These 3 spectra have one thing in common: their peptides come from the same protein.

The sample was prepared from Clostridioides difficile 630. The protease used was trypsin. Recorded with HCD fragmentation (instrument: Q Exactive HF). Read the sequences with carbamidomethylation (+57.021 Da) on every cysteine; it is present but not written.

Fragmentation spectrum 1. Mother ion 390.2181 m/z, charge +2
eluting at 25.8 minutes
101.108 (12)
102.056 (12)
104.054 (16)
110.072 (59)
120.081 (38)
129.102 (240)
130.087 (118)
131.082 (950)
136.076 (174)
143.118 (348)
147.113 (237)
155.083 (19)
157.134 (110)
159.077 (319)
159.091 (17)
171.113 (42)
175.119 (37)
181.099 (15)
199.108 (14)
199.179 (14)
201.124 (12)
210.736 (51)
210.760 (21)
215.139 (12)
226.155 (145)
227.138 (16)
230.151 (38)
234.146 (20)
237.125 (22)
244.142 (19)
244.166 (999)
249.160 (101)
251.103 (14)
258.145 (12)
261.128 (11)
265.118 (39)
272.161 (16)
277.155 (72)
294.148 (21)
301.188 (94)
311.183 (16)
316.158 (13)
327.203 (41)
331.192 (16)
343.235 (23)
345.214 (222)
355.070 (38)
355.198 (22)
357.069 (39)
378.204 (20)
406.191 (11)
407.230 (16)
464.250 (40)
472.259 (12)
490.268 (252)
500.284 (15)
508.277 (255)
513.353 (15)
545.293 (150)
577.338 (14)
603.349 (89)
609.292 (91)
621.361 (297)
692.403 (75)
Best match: SAIYTPK
Confidence: confident, 99%
Ions assigned: y2 (244.166) | a2 (131.082) | b2 (159.077) | y5 (621.361) | y4 (508.277) | y4-18 (490.268) | y1-18 (129.102) | y1 (147.113) | y3 (345.214) | imm Y (136.076) | y2-18 (226.155) | y1-17 (130.087) | IY-28 internal (249.160) | y5-18 (603.349) | y6 (692.403) | IY internal (277.155) | TP-28 internal (171.113) | y3-18 (327.203) | YT internal (265.118) | YT-28 internal (237.125) | IYT internal (378.204) | y5^2+ (311.183) | y2-17 (227.138) | b3 (272.161) | TP-18 internal (181.099) | TP internal (199.108) | imm K (101.108)

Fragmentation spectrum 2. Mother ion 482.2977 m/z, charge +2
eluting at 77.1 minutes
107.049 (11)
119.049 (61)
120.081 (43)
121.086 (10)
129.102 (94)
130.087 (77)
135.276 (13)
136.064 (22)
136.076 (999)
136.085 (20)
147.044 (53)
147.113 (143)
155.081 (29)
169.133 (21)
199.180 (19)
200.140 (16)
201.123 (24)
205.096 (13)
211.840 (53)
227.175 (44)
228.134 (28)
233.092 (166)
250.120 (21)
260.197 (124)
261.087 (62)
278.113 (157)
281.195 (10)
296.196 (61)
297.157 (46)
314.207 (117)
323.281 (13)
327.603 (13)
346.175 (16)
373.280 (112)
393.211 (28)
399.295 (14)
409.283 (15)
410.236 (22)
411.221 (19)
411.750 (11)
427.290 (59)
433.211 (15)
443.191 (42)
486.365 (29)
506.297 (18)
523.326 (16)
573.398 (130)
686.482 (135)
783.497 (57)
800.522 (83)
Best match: YNLSILLK
Confidence: confident, 99%
Ions assigned: imm Y (136.076) | b2 (278.113) | y1 (147.113) | y6 (686.482) | y5 (573.398) | y2 (260.197) | LSI internal (314.207) | y3 (373.280) | y1-18 (129.102) | y7 (800.522) | y1-17 (130.087) | b2-17 (261.087) | LSI-18 internal (296.196) | LSIL internal (427.290) | y7-17 (783.497) | IL internal (227.175) | y4 (486.365) | NL internal (228.134) | LS internal (201.123) | a2 (250.120) | IL-28 internal (199.180) | NL-28 internal (200.140)

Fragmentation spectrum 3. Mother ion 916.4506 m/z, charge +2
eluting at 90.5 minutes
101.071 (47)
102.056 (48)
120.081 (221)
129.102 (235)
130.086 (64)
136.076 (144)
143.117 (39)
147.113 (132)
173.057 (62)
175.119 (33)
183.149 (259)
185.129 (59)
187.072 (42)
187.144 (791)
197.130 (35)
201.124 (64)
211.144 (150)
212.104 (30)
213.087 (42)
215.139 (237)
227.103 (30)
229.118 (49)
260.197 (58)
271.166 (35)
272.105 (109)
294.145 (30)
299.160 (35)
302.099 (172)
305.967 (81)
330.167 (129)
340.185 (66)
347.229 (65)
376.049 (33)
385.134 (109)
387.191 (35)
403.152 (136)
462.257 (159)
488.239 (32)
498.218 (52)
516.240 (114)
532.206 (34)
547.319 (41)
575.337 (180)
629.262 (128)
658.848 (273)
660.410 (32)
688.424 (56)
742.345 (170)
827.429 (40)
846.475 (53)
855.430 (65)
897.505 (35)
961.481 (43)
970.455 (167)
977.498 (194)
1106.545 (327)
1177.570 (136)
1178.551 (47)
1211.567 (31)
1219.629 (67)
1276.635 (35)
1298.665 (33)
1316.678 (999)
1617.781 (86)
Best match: TLDGEPIECEIIDSLK
Confidence: confident, 99%
Ions assigned: y11 (1316.678) | a2 (187.144) | y9 (1106.545) | y11^2+ (658.848) | PI-28 internal (183.149) | b2 (215.139) | y1-18 (129.102) | y8 (977.498) | y5 (575.337) | DGE internal (302.099) | PIECEI internal (742.345) | y4 (462.257) | PI internal (211.144) | y1 (147.113) | b3 (330.167) | PIECE internal (629.262) | y14 (1617.781) | y10 (1219.629) | EPI internal (340.185) | y3 (347.229) | y1-17 (130.086) | SL internal (201.124) | DG internal (173.057) | y2 (260.197) | y6 (688.424) | b5-18 (498.218) | LD internal (229.118) | imm E (102.056) | GE internal (187.072) | b2-18 (197.130) | b4 (387.191) | IECE internal (532.206) | y11-18 (1298.665) | EP internal (227.103)

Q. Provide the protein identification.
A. Glycosyl transferase (CD630_00190, Q18CA1).

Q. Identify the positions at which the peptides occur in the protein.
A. TLDGEPIECEIIDSLK (31-46), SAIYTPK (63-69), YNLSILLK (356-363).

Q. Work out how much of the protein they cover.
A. The peptides include 31 of the 401 residues of the protein (8%).